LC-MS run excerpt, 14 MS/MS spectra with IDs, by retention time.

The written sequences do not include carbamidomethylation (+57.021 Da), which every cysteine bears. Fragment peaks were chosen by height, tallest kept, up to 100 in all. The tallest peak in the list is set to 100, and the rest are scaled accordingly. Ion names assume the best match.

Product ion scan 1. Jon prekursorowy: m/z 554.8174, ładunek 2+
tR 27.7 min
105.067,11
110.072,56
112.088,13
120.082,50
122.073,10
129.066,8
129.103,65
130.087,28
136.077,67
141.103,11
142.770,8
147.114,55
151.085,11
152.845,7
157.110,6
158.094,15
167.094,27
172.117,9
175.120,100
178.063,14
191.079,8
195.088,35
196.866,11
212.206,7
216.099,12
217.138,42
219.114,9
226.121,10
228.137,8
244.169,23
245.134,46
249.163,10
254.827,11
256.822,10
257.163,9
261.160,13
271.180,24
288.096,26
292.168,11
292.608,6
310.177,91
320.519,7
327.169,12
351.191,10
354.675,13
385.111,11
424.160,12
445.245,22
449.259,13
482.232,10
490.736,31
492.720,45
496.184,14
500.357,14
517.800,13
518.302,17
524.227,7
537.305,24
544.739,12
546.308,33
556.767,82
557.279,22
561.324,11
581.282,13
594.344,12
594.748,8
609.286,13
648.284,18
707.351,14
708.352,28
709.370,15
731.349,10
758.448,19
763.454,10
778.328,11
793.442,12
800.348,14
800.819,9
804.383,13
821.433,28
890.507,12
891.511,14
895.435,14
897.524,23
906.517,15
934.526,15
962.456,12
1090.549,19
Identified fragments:
mz,ion
175.120,y1 +R
500.357,y4 +VII
758.448,y6 +EE
195.088,b2 +GH
351.191,b3 +R
609.286,b5 +EE
708.352,b6 +V
354.675,b6++
821.433,b7 +I
934.526,b8 +I
157.110,y1-H2O
158.094,y1-NH3
271.180,y2-NH3
897.524,y7-NH3
449.259,y7-NH3++
517.800,y8-NH3++
167.094,a2
581.282,a5
906.517,a8
546.308,precursor-NH3++
110.072,Imm-H
112.088,Imm-R-NH3
518.302,y8-NH3++ iso1
Best candidate: GHREEVIIR - firm, 99%
Chemical formula: C47H81N17O14; Theoretical neutral mass: 1107.6149 Da; Mass error: +4.8 ppm; Matched intensity: 30%; From protein: Inositol hexakisphosphate and diphosphoinositol-pentakisphosphate kinase (VIP1, A0A1D8PMU9); Organism: Candida albicans

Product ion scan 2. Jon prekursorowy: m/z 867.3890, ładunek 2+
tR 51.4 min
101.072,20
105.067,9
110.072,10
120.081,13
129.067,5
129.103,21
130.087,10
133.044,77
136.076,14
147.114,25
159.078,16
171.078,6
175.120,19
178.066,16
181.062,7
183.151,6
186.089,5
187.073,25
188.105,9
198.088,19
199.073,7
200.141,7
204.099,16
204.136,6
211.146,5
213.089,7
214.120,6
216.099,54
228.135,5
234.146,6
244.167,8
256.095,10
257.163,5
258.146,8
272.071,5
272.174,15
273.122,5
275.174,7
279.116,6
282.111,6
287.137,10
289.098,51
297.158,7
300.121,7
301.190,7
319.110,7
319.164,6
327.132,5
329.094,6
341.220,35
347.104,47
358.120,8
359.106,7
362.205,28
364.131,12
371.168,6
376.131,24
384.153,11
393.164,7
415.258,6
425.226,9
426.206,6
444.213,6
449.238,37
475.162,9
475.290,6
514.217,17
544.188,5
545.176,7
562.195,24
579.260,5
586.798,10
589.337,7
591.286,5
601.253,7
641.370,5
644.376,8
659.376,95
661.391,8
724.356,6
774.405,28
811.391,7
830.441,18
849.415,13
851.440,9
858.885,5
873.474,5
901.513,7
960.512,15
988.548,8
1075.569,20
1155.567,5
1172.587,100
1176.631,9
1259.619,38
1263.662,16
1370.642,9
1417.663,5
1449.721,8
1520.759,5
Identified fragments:
mz,ion
147.114,y1 +K
275.174,y2 +Q
362.205,y3 +S
449.238,y4 +S
659.376,y6 +PI
774.405,y7 +D
873.474,y8 +V
960.512,y9 +S
1172.587,y11 +PD
586.798,y11++
1259.619,y12 +S
187.073,b2 +DA
347.104,b3 +C
475.162,b4 +Q
562.195,b5 +S
129.103,y1-H2O
130.087,y1-NH3
257.163,y2-H2O
258.146,y2-NH3
641.370,y6-H2O
1155.567,y11-NH3
1370.642,y13-NH3
329.094,b3-H2O
544.188,b5-H2O
159.078,a2
319.110,a3
858.885,precursor-NH3++
183.151,int(PI-CO)
188.105,int(QS-CO)
198.088,int(QS-H2O)
211.146,int(PI)
213.089,int(PD)
216.099,int(QS)
282.111,int(SPD-H2O)
289.098,int(CQ)
300.121,int(SPD)
358.120,int(CQS-H2O)
376.131,int(CQS)
514.217,int(PDSVD)
101.072,Imm-Q
133.044,Imm-C(cam)
Best candidate: DACQSPDSVDPISSQK - firm, 99%
Chemical formula: C69H112N20O30S; Theoretical neutral mass: 1732.7574 Da; Mass error: +3.5 ppm; Matched intensity: 63%; From protein: TauD/TfdA-like domain-containing protein (CAALFM_C704310CA, A0A1D8PRK5); Organism: Candida albicans

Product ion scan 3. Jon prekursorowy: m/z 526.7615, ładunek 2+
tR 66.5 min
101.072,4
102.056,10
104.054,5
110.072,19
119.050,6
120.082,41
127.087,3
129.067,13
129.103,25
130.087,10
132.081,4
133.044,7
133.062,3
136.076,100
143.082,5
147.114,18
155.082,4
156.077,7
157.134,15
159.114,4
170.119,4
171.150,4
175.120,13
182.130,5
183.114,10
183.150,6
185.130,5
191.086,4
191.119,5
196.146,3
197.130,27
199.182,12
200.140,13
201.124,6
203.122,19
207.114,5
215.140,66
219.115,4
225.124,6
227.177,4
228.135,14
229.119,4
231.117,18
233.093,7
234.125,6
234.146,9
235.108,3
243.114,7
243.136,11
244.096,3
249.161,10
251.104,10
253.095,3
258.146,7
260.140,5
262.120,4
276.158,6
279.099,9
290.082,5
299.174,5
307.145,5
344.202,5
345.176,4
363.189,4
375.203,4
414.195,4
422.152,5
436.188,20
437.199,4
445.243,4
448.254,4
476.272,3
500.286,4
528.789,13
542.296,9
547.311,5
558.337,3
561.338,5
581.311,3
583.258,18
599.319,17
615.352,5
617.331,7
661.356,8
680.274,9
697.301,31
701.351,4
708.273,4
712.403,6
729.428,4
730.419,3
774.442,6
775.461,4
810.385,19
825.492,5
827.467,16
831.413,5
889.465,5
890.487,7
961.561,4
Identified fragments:
mz,ion
147.114,y1 +K
276.158,y2 +E
436.188,y3 +C
583.258,y4 +F
697.301,y5 +N
810.385,y6 +I
243.136,b2 +EI
617.331,b5 +INF
129.103,y1-H2O
130.087,y1-NH3
258.146,y2-H2O
680.274,y5-NH3
225.124,b2-H2O
599.319,b5-H2O
102.056,a1
215.140,a2
375.203,int(INF)
422.152,int(NFC)
120.082,Imm-F
133.044,Imm-C(cam)
Best candidate: EIINFCEK - firm, 99%
Chemical formula: C46H73N11O15S; Theoretical neutral mass: 1051.5008 Da; Mass error: +7.2 ppm; Matched intensity: 35%; From protein: 2-oxoglutarate dehydrogenase, mitochondrial (KGD1, A0A1D8PJ26); Organism: Candida albicans

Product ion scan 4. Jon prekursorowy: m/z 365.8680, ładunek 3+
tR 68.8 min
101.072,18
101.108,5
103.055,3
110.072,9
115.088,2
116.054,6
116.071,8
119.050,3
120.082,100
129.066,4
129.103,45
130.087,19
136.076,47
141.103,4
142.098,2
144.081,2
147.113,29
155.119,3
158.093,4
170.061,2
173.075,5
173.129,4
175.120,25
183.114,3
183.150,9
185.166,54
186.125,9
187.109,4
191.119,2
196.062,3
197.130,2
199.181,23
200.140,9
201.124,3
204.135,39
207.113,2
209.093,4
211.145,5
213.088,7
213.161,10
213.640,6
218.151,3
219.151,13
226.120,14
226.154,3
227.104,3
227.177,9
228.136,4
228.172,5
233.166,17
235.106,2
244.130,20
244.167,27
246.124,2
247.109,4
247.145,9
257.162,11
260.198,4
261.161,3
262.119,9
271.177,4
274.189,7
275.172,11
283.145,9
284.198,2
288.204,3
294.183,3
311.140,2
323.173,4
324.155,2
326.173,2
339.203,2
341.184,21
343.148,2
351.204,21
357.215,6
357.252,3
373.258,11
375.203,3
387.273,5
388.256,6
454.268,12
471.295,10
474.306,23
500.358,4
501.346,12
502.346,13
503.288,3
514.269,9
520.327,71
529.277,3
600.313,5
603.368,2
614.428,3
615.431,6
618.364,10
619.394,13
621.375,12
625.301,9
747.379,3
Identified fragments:
mz,ion
147.113,y1 +K
204.135,y2 +G
351.204,y3 +F
514.269,y4 +Y
244.130,b2 +KD
341.184,b3 +P
454.268,b4 +L
129.103,y1-H2O
130.087,y1-NH3
186.125,y2-H2O
187.109,y2-NH3
625.301,y5-NH3
226.120,b2-H2O
227.104,b2-NH3
323.173,b3-H2O
324.155,b3-NH3
101.108,a1
326.173,int(DPL)
339.203,int(PLQ)
101.072,Imm-Q
120.082,Imm-F
136.076,Imm-Y
Best candidate: KDPLQYFGK - firm, 99%
Chemical formula: C52H78N12O14; Theoretical neutral mass: 1094.5760 Da; Mass error: +5.6 ppm; Matched intensity: 41%; From protein: Small ribosomal subunit protein uS4m (CAALFM_CR04140WA, Q5A6Q6); Organism: Candida albicans

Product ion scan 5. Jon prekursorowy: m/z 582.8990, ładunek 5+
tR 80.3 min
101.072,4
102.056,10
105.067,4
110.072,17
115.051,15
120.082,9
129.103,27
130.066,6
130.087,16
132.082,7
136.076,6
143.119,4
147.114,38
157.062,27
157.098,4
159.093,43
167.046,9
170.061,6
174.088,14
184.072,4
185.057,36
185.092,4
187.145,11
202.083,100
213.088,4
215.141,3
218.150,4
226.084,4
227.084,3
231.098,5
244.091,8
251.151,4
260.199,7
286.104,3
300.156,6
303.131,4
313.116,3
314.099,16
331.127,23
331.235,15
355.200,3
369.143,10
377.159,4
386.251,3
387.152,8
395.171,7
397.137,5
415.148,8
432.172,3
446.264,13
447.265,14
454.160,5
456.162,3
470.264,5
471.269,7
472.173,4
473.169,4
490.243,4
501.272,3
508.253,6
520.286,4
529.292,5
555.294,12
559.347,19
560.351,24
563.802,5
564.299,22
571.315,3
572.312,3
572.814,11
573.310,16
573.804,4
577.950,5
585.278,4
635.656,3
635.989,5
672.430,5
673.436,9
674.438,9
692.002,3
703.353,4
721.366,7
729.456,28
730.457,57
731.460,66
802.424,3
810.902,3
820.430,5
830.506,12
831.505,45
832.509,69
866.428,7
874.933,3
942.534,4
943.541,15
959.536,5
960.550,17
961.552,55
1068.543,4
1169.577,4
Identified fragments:
mz,ion
147.114,y1 +K
218.150,y2 +A
331.235,y3 +L
1169.577,y10
810.902,y14++
874.933,y15++ +Q
635.656,y17+++ +GV
395.171,b3 +EQH
508.253,b4 +L
721.366,b6 +VN
820.430,b7 +V
129.103,y1-H2O
130.087,y1-NH3
529.292,y5-H2O
866.428,y15-NH3++
377.159,b3-H2O
490.243,b4-H2O
703.353,b6-H2O
802.424,b7-H2O
102.056,a1
101.072,Imm-Q
110.072,Imm-H
159.093,Imm-W
635.989,y17+++ iso1
Best candidate: EQHLVNVWGVQNSHLIEEHNSELAK - good, 90%
Chemical formula: C127H196N38O41; Theoretical neutral mass: 2909.4420 Da; Mass error: +5.7 ppm; Matched intensity: 20%; From protein: Ist2p (IST2, A0A1D8PE41); Organism: Candida albicans

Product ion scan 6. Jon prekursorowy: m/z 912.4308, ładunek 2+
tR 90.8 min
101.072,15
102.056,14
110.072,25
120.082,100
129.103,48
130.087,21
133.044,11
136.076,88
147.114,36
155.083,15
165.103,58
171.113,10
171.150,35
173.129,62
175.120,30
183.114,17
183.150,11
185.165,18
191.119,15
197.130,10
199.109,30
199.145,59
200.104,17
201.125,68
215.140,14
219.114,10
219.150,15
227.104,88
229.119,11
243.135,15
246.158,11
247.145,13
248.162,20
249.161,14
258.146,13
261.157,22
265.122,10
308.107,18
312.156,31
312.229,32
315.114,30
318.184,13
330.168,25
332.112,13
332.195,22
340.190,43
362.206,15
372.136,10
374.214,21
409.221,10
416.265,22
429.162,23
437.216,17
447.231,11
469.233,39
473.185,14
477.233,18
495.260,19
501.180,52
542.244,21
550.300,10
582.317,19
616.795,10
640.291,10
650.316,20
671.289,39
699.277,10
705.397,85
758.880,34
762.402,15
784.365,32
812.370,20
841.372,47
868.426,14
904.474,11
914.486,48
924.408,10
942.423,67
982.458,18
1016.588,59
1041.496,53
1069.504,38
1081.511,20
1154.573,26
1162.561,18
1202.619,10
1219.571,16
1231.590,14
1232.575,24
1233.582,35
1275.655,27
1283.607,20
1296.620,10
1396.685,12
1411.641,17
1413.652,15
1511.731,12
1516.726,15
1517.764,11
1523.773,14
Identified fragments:
mz,ion
147.114,y1 +K
261.157,y3 +GG
332.195,y4 +A
495.260,y5 +Y
705.397,y7 +PI
1016.588,y10 +PTI
758.880,y15++
308.107,b2 +FC
129.103,y1-H2O
130.087,y1-NH3
315.114,int(CPG)
372.136,int(PGCG)
501.180,int(PGCGE)
102.056,Imm-E
120.082,Imm-F
133.044,Imm-C(cam)
136.076,Imm-Y
Best candidate: FCPGCGEPTIPIYAGGK - firm, 99%
Chemical formula: C81H122N20O24S2; Theoretical neutral mass: 1822.8382 Da; Mass error: +4.8 ppm; Matched intensity: 26%; From protein: NAD(+) diphosphatase (CAALFM_C602410WA, A0A1D8PPW7); Organism: Candida albicans
Probably mixed in: SDPELEIVTGGSYDNTK (2+, m/z 912.93): y2 248.162, y3 362.206, b4 429.162, y4 477.233, b6 671.289, y8 841.372, y9 942.423, y10 1041.496, y11 1154.573

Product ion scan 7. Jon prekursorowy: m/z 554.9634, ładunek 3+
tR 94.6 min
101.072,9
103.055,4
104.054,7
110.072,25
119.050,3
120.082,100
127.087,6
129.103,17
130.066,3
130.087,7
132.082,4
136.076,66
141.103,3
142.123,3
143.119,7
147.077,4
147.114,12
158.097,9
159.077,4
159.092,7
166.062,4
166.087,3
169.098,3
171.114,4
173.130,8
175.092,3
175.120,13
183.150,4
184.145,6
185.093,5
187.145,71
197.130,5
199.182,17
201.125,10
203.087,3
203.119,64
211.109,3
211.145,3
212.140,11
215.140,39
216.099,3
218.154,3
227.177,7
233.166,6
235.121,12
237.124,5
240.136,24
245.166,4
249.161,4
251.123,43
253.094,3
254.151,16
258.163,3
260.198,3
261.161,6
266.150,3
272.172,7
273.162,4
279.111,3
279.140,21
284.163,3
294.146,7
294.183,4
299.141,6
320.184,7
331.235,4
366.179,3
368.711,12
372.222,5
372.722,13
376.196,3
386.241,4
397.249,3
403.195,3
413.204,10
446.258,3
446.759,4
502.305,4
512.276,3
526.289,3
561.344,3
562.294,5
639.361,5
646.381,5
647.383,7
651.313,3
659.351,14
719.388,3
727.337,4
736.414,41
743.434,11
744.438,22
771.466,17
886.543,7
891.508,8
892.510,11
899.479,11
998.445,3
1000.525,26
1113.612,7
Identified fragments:
mz,ion
175.120,y1 +R
502.305,y4 +EVV
639.361,y5 +H
320.184,y5++
736.414,y6 +P
368.711,y6++
899.479,y7 +Y
1000.525,y8 +T
1113.612,y9 +I
719.388,y6-NH3
251.123,a2
366.179,int(HEV)
104.054,Imm-M
110.072,Imm-H
120.082,Imm-F
136.076,Imm-Y
Best candidate: FMASLITYPHEVVR - firm, 99%
Chemical formula: C77H119N19O20S; Theoretical neutral mass: 1661.8599 Da; Mass error: +5.1 ppm; Matched intensity: 35%; From protein: Mitochondrial thiamine pyrophosphate carrier 1 (RIM2, Q59TD1); Organism: Candida albicans

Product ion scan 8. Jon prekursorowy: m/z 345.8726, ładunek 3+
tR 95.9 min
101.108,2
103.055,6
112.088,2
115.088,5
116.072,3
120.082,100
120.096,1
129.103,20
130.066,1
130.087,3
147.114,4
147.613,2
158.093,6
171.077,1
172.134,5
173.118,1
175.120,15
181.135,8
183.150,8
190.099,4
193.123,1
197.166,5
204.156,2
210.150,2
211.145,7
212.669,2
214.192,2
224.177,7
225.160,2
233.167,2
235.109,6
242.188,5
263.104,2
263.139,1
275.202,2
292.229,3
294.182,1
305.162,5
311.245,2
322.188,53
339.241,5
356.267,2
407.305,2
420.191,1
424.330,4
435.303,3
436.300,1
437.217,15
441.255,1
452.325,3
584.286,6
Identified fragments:
mz,ion
175.120,y1 +R
322.188,y2 +F
437.217,y3 +D
584.286,y4 +F
242.188,b2 +KL
339.241,b3 +P
452.325,b4 +I
158.093,y1-NH3
305.162,y2-NH3
420.191,y3-NH3
224.177,b2-H2O
225.160,b2-NH3
435.303,b4-NH3
101.108,a1
214.192,a2
311.245,a3
424.330,a4
183.150,int(LP-CO)
211.145,int(LP)
235.109,int(FD-CO)
263.104,int(FD)
112.088,Imm-R-NH3
120.082,Imm-F
Best candidate: KLPIFDFR - firm, 99%
Chemical formula: C51H78N12O11; Theoretical neutral mass: 1034.5913 Da; Mass error: +4.5 ppm; Matched intensity: 74%; From protein: sphinganine-1-phosphate aldolase (CAALFM_C303680WA, A0A1D8PJQ9); Organism: Candida albicans

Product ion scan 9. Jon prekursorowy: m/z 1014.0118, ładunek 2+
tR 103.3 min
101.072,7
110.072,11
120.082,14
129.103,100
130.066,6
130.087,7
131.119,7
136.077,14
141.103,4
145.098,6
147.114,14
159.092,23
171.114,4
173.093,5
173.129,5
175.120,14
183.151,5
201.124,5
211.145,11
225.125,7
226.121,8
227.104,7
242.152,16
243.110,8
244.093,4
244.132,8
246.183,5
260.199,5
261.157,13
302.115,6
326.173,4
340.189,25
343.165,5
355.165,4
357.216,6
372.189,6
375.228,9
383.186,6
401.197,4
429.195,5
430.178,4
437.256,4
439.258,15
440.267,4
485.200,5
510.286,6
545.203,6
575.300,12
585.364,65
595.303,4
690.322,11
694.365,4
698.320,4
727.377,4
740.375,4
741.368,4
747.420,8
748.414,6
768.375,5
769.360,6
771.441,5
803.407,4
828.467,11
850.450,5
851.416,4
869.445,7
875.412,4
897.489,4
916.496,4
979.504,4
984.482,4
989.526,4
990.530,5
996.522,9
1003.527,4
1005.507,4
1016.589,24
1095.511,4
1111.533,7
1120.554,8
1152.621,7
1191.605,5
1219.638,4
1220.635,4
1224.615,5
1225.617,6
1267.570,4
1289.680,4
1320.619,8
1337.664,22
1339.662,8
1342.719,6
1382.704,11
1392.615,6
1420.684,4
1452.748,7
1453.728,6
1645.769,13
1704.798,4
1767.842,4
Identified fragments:
mz,ion
147.114,y1 +K
261.157,y2 +N
575.300,y4 +WQ
690.322,y5 +D
803.407,y6 +I
916.496,y7 +L
1152.621,y9 +HV
1289.680,y10 +H
242.152,b2 +IQ
875.412,b7
1111.533,b9 +HV
1224.615,b10 +L
1452.748,b12 +ID
129.103,y1-H2O
130.087,y1-NH3
244.132,y2-NH3
372.189,y3-NH3
1342.719,y11-H2O
1767.842,y14-H2O
225.125,b2-NH3
1005.507,precursor-NH3++
101.072,Imm-Q
110.072,Imm-H
120.082,Imm-F
136.077,Imm-Y
159.092,Imm-W
1225.617,b10 iso1
Best candidate: IQYDFAHHVLIDWQNK - firm, 99%
Chemical formula: C95H135N25O25; Theoretical neutral mass: 2026.0061 Da; Mass error: +1.5 ppm; Matched intensity: 37%; From protein: Phosphatidyl synthase (CAALFM_C105160CA, A0A1D8PDH0); Organism: Candida albicans

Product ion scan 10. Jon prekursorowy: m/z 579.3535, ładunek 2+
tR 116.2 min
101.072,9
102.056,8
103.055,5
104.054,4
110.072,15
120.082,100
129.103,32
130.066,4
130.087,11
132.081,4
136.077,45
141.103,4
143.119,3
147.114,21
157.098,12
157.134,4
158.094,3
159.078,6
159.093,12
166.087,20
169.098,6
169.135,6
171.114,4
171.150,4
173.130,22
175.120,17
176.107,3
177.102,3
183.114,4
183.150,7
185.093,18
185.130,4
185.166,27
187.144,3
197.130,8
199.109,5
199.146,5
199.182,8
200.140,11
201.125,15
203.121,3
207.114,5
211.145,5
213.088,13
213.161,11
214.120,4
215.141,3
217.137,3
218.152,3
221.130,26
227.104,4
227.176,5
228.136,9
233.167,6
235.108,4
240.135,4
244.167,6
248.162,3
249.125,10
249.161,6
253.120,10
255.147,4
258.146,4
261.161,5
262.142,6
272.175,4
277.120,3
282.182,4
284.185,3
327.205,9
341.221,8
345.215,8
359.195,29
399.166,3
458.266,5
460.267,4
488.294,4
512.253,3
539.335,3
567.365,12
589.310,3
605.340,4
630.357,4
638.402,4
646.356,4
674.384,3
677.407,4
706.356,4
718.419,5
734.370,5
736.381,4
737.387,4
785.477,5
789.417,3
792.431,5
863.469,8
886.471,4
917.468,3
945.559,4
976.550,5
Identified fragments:
mz,ion
147.114,y1 +K
262.142,y2 +D
359.195,y3 +P
458.266,y4 +V
605.340,y5 +F
718.419,y6 +L
213.161,b2 +LV
327.205,b3 +N
129.103,y1-H2O
130.087,y1-NH3
185.166,a2
341.221,int(NLL)
488.294,int(NLLF)
120.082,Imm-F
Best candidate: LVNLLFVPDK - firm, 99%
Chemical formula: C56H92N12O14; Theoretical neutral mass: 1156.6856 Da; Mass error: +5.9 ppm; Matched intensity: 32%; From protein: Derlin (CAALFM_C502390CA, A0A1D8PNE9); Organism: Candida albicans

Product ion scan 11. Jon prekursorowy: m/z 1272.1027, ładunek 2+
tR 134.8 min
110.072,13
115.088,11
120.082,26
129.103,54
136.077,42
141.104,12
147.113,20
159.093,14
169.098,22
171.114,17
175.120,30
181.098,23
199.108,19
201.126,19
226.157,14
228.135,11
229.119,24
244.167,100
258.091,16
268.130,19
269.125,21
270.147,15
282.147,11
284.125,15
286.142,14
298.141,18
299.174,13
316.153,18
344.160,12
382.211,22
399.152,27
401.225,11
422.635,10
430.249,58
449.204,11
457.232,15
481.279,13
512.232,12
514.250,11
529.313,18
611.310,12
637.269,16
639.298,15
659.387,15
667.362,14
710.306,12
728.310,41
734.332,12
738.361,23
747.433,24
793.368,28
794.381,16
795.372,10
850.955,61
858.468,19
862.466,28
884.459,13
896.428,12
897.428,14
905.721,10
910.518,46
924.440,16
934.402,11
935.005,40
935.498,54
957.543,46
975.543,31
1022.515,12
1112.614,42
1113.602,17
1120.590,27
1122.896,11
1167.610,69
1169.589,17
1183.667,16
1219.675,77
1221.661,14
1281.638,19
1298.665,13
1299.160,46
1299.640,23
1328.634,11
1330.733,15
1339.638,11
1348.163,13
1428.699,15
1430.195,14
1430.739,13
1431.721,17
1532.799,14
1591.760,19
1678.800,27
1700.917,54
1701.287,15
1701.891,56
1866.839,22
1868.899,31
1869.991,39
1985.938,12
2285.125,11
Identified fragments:
mz,ion
147.113,y1 +K
244.167,y2 +P
430.249,y3 +W
529.313,y4 +V
910.518,y8
1167.610,y10 +PC
1281.638,y11 +N
1428.699,y12 +F
1591.760,y13 +Y
1678.800,y14 +S
1866.839,y16 +GM
229.119,b2 +VE
316.153,b3 +S
514.250,b5 +PT
734.332,b7 +YG
129.103,y1-H2O
226.157,y2-H2O
896.428,y15-H2O++
298.141,b3-H2O
934.402,b9-H2O
201.126,a2
268.130,int(SPT-H2O)
269.125,int(PGN)
286.142,int(SPT)
382.211,int(PGNI)
449.204,int(SPTY)
481.279,int(PGNIV)
120.082,Imm-F
136.077,Imm-Y
159.093,Imm-W
Best candidate: VESPTYGMSYFNPCPGNIVWPK - firm, 99%
Chemical formula: C117H167N27O33S2; Theoretical neutral mass: 2542.1661 Da; Mass error: +9.7 ppm; Matched intensity: 34%; From protein: Protein-serine/threonine kinase (PDK2, A0A1D8PTU9); Organism: Candida albicans

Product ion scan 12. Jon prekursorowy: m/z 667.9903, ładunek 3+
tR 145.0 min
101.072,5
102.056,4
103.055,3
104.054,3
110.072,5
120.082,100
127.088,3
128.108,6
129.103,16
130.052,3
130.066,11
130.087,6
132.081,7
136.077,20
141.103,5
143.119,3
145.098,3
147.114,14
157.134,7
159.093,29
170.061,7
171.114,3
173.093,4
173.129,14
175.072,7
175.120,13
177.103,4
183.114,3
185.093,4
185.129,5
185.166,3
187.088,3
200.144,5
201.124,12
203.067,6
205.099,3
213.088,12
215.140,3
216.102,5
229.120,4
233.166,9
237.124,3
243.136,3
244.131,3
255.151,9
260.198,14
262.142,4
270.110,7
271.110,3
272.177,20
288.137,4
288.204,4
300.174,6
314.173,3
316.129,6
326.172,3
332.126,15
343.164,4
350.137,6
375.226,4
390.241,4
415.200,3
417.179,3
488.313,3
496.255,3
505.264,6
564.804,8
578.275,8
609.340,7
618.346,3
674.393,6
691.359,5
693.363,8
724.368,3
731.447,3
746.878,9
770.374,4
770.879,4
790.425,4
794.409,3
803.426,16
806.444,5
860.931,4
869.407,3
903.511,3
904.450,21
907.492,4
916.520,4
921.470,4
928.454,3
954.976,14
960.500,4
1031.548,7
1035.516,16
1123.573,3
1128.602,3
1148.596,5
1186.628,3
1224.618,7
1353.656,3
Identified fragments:
mz,ion
147.114,y1 +K
262.142,y2 +D
390.241,y3 +K
505.264,y4 +D
618.346,y5 +I
960.500,y8 +NDL
1123.573,y9 +Y
1224.618,y10 +T
1353.656,y11 +E
770.374,y12++ +W
203.067,b2 +DS
350.137,b3 +F
129.103,y1-H2O
130.087,y1-NH3
244.131,y2-H2O
332.126,b3-H2O
175.072,a2
343.164,int(NDL)
102.056,Imm-E
120.082,Imm-F
136.077,Imm-Y
159.093,Imm-W
770.879,y12++ iso1
Best candidate: DSFIWETYNDLIDKDK - firm, 99%
Chemical formula: C91H132N20O31; Theoretical neutral mass: 2000.9367 Da; Mass error: +6.2 ppm; Matched intensity: 37%; From protein: Mitochondrial transcription factor 1 (CAALFM_C202120WA, Q5ALP7); Organism: Candida albicans
Probably mixed in: FGPDLEWLDIK (2+, m/z 666.85): b2 205.099, y2 260.198, y3 375.226, b4 417.179, y4 488.313, y5 674.393, y7 916.520, y8 1031.548, y9 1128.602

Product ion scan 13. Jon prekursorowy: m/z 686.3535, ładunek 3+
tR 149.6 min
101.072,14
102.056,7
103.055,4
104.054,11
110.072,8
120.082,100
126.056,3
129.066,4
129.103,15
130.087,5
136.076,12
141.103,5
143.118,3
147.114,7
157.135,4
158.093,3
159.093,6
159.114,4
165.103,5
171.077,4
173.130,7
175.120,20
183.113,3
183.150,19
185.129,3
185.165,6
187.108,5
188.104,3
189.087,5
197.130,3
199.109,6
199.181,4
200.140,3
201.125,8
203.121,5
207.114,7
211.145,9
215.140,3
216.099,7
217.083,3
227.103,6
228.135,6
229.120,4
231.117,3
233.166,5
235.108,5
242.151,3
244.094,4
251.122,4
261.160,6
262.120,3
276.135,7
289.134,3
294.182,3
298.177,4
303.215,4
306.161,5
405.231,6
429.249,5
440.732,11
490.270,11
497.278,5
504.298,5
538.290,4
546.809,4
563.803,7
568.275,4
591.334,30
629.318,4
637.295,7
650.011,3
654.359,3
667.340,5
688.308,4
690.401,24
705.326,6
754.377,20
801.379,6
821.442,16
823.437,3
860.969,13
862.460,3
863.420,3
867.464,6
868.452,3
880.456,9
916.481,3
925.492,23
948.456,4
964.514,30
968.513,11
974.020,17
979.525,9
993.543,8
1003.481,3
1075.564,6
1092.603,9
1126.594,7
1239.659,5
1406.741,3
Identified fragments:
mz,ion
175.120,y1 +R
568.275,y4 +TYE
667.340,y5 +V
754.377,y6 +S
867.464,y7 +I
964.514,y8 +P
1239.659,y10 +FQ
216.099,b2 +NT
705.326,b6
158.093,y1-NH3
801.379,b7-NH3
948.456,b8-NH3
188.104,a2
298.177,int(PIS)
101.072,Imm-Q
102.056,Imm-E
120.082,Imm-F
136.076,Imm-Y
Best candidate: NTDFNLLFQPISVTYER - firm, 99%
Chemical formula: C94H141N23O29; Theoretical neutral mass: 2056.0266 Da; Mass error: +5.9 ppm; Matched intensity: 32%; From protein: Phospholipid/glycerol acyltransferase domain-containing protein (CAALFM_C209070CA, A0A1D8PIC6); Organism: Candida albicans

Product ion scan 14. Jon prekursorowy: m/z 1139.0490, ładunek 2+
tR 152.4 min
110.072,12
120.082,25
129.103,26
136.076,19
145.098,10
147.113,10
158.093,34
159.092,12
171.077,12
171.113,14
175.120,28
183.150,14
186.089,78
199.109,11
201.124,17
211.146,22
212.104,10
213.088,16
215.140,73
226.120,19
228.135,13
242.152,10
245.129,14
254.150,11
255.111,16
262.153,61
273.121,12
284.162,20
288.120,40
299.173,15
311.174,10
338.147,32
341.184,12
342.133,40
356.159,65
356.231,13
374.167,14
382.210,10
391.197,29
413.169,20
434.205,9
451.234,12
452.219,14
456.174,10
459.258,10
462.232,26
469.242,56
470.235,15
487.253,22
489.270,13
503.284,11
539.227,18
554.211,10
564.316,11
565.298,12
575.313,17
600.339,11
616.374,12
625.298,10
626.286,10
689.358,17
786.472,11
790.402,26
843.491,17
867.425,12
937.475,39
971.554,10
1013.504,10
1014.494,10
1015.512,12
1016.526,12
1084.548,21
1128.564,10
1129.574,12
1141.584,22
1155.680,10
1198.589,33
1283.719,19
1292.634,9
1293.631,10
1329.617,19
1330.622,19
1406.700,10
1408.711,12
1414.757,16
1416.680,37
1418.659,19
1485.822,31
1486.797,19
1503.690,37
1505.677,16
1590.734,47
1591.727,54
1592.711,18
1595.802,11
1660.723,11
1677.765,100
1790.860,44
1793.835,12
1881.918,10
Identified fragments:
mz,ion
175.120,y1 +R
262.153,y2 +S
391.197,y3 +E
462.232,y4 +A
575.313,y5 +L
689.358,y6 +N
790.402,y7 +T
937.475,y8 +F
1084.548,y9 +F
1198.589,y10 +N
1329.617,y11 +M
1416.680,y12 +S
1503.690,y13 +S
1590.734,y14 +S
1677.765,y15 +S
1790.860,y16 +L
186.089,b2 +NA
273.121,b3 +S
374.167,b4 +T
487.253,b5 +L
600.339,b6 +L
1660.723,y15-NH3
255.111,b3-H2O
356.159,b4-H2O
469.242,b5-H2O
158.093,a2
245.129,a3
459.258,a5
201.124,int(LS)
215.140,int(TL)
228.135,int(NL)
288.120,int(AES)
299.173,int(NLA)
120.082,Imm-F
1330.622,y11 iso1
1591.727,y14 iso1
Best candidate: NASTLLSSSSMNFFTNLAESR - firm, 99%
Chemical formula: C96H153N27O35S; Theoretical neutral mass: 2276.0743 Da; Mass error: +4.0 ppm; Matched intensity: 56%; From protein: Nucleoporin NUP188 (NUP188, A0A1D8PEL3); Organism: Candida albicans

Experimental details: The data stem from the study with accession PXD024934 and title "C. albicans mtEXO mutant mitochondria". The sample derives from Candida albicans. Sample details: material: isolated mitochondria; extract: FASP trypsin digest. Cleavage enzyme: trypsin. Data were collected with HCD fragmentation on LTQ Orbitrap Elite.